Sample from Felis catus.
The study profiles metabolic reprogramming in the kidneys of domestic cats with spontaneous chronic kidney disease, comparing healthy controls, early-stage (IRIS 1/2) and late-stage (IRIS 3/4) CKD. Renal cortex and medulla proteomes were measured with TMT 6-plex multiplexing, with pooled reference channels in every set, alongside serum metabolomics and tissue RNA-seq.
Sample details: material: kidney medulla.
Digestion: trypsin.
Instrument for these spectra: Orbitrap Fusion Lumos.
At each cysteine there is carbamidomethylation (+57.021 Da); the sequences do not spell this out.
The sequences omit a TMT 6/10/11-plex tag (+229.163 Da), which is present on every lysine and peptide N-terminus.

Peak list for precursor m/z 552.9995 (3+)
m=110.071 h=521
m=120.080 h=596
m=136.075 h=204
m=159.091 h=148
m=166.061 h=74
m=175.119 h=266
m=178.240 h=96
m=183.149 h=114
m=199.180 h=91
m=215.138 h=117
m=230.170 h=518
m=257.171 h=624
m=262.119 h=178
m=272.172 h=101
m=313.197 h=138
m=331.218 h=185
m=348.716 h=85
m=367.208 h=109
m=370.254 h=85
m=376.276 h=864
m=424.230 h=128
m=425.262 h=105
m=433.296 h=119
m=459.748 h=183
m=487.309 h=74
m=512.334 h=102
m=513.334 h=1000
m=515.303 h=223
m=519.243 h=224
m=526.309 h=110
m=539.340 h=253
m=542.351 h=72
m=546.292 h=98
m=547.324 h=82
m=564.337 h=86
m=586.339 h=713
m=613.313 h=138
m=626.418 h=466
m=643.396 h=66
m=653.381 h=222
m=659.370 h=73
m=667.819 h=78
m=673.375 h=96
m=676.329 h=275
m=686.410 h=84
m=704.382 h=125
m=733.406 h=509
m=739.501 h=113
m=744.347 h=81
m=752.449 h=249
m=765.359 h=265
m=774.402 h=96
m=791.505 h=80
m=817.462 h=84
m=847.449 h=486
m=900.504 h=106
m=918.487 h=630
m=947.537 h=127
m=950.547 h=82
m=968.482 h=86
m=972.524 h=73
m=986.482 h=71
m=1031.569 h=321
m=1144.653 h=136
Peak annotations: immonium H (110.071); immonium F (120.080); whole tag (230.170); y2²⁺ (257.171); internal-FN (262.119); y4²⁺ (370.254); y1 (376.276); a3 (487.309); y2 (513.334); b3 (515.303); parent-NH3³⁺ (547.324); b4 (586.339); y3 (626.418); b5 (733.406); y4 (739.501); b6 (847.449); b7 (918.487); b8 (1031.569); b9 (1144.653)
Top hit: DGLAFNALIHK, confident
Modified residues: only the fixed ones
Formula: C71[13C]8H127N17[15N]2O19
Mass error: +0.1 ppm
Cleavages seen: 8 of 10
Protein: Spectrin beta chain (SPTB, A0ABI8ABE0)
Protein positions: 204-214
Protein's organism: Felis catus
Observed mass: 1655.977 Da
Order not fixed by the main ion series: D1-L3